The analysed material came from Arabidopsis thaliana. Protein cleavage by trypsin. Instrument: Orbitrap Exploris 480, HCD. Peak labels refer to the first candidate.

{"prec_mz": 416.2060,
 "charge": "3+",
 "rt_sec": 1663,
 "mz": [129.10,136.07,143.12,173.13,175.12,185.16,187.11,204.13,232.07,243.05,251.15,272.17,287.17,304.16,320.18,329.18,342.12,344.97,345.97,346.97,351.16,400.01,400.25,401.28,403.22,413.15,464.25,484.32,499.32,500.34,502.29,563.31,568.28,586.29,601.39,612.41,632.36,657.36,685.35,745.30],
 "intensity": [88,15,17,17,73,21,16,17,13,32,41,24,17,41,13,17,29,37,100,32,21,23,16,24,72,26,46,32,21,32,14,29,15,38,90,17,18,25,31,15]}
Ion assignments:
175.12 → y1
304.16 → y2
403.22 → y3
502.29 → y4
251.15 → b2
745.30 → b6
136.07 → Y immonium
Candidate: LHTYDDVVER
Conf.: 0.99
Elemental formula: C54H83N15O19 | Calculated mass: 1245.5990 Da | Precursor mass error: -2.2 ppm | Explained intensity: 21% | Cleavages seen: 5 of 9 | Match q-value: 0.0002 | Residues whose order the peaks leave open: L1-H2, T3-D6